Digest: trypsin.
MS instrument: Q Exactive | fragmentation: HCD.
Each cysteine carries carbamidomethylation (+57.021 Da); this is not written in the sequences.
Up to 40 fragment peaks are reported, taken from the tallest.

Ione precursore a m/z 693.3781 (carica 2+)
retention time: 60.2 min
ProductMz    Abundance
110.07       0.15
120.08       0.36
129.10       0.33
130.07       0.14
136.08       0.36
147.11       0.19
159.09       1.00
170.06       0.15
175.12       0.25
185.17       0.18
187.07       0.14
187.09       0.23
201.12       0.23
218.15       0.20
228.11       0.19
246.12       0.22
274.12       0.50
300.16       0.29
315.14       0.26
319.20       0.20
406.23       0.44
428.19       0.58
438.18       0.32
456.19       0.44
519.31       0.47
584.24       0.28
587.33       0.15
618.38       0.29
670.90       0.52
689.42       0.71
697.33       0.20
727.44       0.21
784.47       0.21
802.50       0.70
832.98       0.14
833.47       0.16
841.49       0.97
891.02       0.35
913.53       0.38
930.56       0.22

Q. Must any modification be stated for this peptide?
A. Yes. Modification(s): cyclisation to pyroglutamate on the N-terminus.

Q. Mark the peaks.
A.
ion	m/z
y1-H2O	129.10
y1	147.11
Imm-W	159.09
y2-NH3	201.12
y2	218.15
int. SW-CO	246.12
int. SW	274.12
int. WQ	315.14
y3	319.20
y4	406.23
a4	428.19
b4-H2O	438.18
b4	456.19
y5	519.31
b5	584.24
y6	618.38
y7	689.42
b6	697.33
y8	802.50
y9-NH3	913.53
y9	930.56

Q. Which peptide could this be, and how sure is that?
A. (pyro)-QASWQLAVLSTAK
Conf.: 99%

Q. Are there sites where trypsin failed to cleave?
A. None present.

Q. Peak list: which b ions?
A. b4, b5 and b6.

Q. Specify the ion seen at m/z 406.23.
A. m/z 406.23 is assigned as y4, that is, the last 4 residues (STAK), charge 1+.

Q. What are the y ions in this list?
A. y1, y2, y3, y4, y5, y6, y7, y8 and y9.